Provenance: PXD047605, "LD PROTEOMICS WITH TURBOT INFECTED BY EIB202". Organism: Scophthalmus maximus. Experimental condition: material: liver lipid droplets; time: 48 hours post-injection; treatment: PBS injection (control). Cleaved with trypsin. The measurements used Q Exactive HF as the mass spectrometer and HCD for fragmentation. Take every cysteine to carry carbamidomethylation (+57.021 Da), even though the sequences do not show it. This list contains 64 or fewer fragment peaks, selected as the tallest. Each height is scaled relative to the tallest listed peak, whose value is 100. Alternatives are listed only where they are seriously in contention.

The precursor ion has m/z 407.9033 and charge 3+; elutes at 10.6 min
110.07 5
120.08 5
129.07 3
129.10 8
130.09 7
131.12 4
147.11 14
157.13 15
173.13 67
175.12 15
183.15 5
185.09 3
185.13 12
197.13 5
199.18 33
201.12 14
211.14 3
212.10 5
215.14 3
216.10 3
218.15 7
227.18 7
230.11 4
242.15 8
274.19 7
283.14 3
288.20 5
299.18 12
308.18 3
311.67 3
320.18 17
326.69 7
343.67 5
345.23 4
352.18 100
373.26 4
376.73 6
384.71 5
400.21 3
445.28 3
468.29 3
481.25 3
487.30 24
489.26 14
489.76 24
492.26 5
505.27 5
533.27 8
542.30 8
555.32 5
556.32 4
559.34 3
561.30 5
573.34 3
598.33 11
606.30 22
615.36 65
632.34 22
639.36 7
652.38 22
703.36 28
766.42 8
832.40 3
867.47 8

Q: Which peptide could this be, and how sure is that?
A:
1) LLQTNPSHLAK (confident)

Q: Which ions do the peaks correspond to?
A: {"199.18": "a2", "489.76": "y9-NH3++", "652.38": "y6", "489.26": "y9-H2O++", "147.11": "y1", "201.12": "y2-NH3", "129.10": "y1-H2O", "867.47": "y8", "766.42": "y7", "218.15": "y2", "227.18": "b2", "326.69": "y6++", "130.09": "y1-NH3", "555.32": "y5", "110.07": "imm. H", "468.29": "y4"}

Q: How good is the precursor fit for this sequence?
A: +0.3 ppm, based on a calculated m/z of 407.9032.